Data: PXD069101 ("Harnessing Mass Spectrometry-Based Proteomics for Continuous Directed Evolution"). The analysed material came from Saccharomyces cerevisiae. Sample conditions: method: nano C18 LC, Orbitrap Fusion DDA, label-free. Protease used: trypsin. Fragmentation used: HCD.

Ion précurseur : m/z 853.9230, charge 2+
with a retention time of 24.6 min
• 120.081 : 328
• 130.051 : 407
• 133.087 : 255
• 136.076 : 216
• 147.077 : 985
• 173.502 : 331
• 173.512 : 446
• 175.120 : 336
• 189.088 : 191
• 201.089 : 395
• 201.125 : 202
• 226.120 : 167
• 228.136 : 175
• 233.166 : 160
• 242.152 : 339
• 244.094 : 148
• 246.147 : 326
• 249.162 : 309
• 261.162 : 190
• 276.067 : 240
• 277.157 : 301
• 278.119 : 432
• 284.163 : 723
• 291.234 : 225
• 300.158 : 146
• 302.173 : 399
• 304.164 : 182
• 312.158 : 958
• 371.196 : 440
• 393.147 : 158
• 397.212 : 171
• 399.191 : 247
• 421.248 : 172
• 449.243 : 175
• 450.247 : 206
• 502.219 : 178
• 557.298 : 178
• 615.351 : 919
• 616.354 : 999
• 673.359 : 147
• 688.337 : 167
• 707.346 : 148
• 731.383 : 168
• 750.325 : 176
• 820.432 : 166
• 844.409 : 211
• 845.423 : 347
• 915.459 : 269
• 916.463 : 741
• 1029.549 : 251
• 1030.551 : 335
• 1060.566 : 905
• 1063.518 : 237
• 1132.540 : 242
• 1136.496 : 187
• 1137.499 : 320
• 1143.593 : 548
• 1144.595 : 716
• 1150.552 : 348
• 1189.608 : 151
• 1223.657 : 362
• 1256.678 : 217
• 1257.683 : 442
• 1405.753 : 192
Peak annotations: 147.077 = y1 | 312.158 = int PVD | 916.463 = b9-H2O | 284.163 = int SPV | 130.051 = y1-NH3 | 1150.552 = b11 | 120.081 = imm F | 246.147 = y2 | 399.191 = int SPVD | 1132.540 = b11-H2O | 1063.518 = b10 | 136.076 = imm Y | 557.298 = y5 | 228.136 = y2-H2O | 397.212 = int PAVE | 820.432 = b7 | 244.094 = int GGE | 707.346 = int PAVEYF | 673.359 = b6 | 300.158 = int AVE
Peptide: IPAVEYFGGESPVDVQ (90%)
Mods: none | Share of listed intensity explained: 33% | Bonds covered: 6 of 15 | Source protein: Fatty acid synthase subunit beta (FAS1, P07149) | Location: 1097-1112 | Termini: one end was not made by the enzyme | Order taken from the database: I1-Y6, G8-E10, P12-D14